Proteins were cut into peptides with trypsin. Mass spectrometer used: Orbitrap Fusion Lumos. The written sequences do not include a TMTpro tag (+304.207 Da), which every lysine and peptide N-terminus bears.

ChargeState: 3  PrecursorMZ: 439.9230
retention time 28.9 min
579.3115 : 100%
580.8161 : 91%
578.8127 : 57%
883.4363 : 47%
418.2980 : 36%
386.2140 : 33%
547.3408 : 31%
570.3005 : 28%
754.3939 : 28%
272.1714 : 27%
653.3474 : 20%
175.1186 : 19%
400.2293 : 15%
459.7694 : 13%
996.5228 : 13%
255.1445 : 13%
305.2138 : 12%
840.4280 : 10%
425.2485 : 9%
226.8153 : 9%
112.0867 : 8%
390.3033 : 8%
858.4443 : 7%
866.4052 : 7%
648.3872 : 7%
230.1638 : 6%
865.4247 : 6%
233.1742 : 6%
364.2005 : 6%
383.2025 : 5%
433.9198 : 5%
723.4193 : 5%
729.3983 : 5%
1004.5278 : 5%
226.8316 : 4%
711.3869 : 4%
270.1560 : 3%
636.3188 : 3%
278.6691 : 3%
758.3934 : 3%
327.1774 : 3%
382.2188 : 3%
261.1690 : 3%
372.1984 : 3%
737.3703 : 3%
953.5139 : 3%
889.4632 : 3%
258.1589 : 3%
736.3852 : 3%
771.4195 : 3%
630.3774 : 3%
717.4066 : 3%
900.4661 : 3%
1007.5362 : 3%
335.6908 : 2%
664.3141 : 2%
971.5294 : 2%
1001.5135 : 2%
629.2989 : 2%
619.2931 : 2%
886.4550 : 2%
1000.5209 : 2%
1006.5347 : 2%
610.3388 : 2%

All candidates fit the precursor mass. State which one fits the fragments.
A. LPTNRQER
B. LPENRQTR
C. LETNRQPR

Choose C, LETNRQPR. How many b and y ions does each candidate match? 3 for A, 3 for B and 12 for C.

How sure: 99%
Peak assignments: 175.1186 is y1, 272.1714 is y2, 400.2293 is y3, 278.6691 is y4^2, 335.6908 is y5^2, 771.4195 is y6, 386.2140 is y6^2, 900.4661 is y7, 418.2980 is b1, 547.3408 is b2, 648.3872 is b3, 459.7694 is b5^2, 255.1445 is y2-NH3, 382.2188 is y3-H2O, 383.2025 is y3-NH3, 270.1560 is y4-NH3^2, 653.3474 is y5-NH3, 327.1774 is y5-NH3^2, 754.3939 is y6-NH3, 883.4363 is y7-NH3, 630.3774 is b3-H2O, 390.3033 is a1, 433.9198 is p-H2O^3, 372.1984 is internal-TNR, 112.0867 is imm(R-NH3), 305.2138 is intact tag